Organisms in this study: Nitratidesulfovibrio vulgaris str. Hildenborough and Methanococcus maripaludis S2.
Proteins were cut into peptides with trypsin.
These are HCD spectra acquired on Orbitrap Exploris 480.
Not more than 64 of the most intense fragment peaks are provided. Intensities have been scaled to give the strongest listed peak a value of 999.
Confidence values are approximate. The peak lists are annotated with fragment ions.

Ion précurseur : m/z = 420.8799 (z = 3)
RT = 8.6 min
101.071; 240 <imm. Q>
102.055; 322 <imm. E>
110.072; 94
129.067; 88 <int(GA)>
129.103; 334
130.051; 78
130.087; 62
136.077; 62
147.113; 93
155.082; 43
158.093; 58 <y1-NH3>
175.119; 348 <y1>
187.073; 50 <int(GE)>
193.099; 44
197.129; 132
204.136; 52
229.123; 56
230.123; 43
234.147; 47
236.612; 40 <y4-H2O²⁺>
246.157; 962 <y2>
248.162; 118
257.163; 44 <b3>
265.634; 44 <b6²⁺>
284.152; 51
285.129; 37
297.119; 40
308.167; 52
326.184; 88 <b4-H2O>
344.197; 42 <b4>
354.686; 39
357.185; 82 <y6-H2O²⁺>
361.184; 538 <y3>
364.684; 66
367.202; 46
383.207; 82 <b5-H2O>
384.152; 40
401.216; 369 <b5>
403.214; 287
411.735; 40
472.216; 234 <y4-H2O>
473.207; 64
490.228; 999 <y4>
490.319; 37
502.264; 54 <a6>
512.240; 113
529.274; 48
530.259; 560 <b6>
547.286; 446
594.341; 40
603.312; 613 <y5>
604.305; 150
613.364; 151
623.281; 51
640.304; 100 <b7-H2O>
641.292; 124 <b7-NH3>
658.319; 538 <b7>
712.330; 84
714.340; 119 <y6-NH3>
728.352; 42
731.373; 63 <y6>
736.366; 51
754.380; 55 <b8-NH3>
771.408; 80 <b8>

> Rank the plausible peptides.
* KGASGEQLEDAR: 99%

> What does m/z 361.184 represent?
m/z 361.184 is identified as y3, representing the last 3 residues (DAR), charge 1+.

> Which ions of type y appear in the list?
y1, y2, y3, y4, y5 and y6.

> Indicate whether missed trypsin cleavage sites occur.
1 altogether: after K1.

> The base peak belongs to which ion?
The signal at m/z 490.228 is annotated y4: the last 4 residues (EDAR), charge 1+.